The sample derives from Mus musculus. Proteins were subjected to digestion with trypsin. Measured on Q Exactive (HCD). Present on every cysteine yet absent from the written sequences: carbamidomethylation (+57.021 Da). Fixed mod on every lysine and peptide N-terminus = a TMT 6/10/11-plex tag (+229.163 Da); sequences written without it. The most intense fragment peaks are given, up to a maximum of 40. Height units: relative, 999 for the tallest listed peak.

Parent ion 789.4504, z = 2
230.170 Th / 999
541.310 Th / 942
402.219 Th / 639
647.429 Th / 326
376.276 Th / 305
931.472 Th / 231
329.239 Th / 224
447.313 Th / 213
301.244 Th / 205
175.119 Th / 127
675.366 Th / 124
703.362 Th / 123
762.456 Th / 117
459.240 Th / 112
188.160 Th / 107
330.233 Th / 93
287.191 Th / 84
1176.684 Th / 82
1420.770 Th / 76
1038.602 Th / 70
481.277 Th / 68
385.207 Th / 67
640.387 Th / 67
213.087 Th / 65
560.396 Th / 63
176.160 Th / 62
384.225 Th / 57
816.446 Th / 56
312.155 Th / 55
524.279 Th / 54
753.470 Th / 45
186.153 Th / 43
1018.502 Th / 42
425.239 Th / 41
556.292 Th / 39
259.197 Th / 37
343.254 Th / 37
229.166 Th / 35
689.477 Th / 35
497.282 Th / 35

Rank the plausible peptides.
GDGPFIDSLAK
Assignment confidence: very strong, 99%

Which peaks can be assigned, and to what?
ion	m/z
tag ion	230.170
a1	259.197
b1	287.191
y1	376.276
b2	402.219
y2	447.313
b3	459.240
b4	556.292
y3	560.396
y4	647.429
a5	675.366
b5	703.362
y5	762.456
b6	816.446
b7	931.472
b8	1018.502
y9	1176.684

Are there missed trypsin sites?
Zero missed sites.

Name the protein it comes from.
Arpin (Arpin, Q9D0A3), residues 164 to 174.

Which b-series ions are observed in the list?
b1, b2, b3, b4, b5, b6, b7 and b8.

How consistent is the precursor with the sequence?
With a calculated m/z of 789.4506, the error comes to -0.3 ppm.